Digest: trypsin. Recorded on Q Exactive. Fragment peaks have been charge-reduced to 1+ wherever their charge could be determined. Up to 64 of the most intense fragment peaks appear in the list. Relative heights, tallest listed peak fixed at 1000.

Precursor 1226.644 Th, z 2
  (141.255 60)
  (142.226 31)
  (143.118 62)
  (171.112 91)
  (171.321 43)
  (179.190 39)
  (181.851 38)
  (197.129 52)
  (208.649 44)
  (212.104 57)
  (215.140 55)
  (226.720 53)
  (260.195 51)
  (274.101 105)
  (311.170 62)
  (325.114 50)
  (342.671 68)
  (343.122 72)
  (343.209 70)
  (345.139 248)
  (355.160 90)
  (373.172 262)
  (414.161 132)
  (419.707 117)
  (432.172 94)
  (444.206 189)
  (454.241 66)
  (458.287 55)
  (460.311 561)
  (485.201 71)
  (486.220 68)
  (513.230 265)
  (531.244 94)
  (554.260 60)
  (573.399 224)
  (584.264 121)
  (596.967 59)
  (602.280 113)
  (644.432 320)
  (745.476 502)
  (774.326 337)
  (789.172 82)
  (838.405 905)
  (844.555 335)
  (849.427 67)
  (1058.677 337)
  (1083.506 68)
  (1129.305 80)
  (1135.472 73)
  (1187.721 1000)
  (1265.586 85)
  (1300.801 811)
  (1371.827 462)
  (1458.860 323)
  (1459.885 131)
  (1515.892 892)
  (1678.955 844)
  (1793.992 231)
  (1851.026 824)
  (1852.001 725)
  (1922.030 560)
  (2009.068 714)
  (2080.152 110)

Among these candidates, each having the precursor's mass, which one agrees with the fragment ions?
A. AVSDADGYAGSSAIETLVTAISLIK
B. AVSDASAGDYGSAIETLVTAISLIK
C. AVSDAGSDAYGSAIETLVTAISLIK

Candidate B.

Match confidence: firm, 99%
Annotated peaks: 143.12 a2, 171.11 b2, 197.13 int. TL-H2O, 215.14 int. TL, 260.20 y2, 274.10 int. SDA, 345.14 int. DASA, 355.16 b4-H2O, 373.17 b4, 444.21 b5, 460.31 y4, 513.23 b6-H2O, 531.24 b6, 573.40 y5, 584.26 b7-H2O, 602.28 b7, 644.43 y6, 745.48 y7, 774.33 b9, 844.56 y8, 1058.68 y10, 1187.72 y11, 1265.59 b14, 1300.80 y12, 1371.83 y13, 1458.86 y14, 1515.89 y15, 1678.96 y16, 1793.99 y17, 1851.03 y18, 1922.03 y19, 2009.07 y20, 2080.15 y21